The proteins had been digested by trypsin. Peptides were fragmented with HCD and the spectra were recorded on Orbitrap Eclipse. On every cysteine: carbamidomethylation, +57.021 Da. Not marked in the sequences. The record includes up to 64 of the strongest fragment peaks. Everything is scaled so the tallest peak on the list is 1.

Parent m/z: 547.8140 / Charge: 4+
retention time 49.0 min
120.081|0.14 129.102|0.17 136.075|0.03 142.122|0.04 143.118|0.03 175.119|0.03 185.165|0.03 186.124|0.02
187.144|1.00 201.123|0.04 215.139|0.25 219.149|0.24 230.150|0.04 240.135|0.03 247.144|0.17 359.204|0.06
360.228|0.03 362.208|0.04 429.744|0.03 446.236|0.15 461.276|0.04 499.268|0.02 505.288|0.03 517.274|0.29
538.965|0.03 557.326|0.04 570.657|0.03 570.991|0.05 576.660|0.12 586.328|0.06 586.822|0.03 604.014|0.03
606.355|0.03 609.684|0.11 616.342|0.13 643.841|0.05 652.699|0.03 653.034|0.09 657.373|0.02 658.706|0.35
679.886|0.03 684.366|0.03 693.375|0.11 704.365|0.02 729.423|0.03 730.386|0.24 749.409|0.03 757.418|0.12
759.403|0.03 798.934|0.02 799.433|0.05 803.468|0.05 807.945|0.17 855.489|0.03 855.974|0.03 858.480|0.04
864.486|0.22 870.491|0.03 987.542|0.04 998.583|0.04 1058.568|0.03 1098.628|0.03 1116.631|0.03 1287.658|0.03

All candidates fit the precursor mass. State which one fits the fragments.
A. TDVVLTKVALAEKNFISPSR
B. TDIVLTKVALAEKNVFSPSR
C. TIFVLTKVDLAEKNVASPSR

Candidate C. Compare the matched b and y ions: 3 for A, 3 for B and 23 for C.

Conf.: 99%
Matched peaks: {"120.081": "imm. F", "175.119": "y1", "187.144": "a2", "215.139": "b2", "219.149": "internal FV-28", "230.150": "internal TK", "247.144": "internal FV", "359.204": "y3", "360.228": "internal IFV", "362.208": "b3", "429.744": "y8^2", "446.236": "y4", "461.276": "b4", "499.268": "y5-18", "505.288": "y14^3", "517.274": "y5", "538.965": "y15^3", "576.660": "y16^3", "586.328": "y11^2", "609.684": "y17^3", "616.342": "y6", "643.841": "y12^2", "657.373": "b12-17^2", "658.706": "y18^3", "684.366": "y13-18^2", "693.375": "y13^2", "730.386": "y7", "757.418": "y14^2", "798.934": "y15-18^2", "799.433": "y15-17^2", "807.945": "y15^2", "855.489": "y16-18^2", "855.974": "y16-17^2", "858.480": "y8", "864.486": "y16^2", "1058.568": "y10"}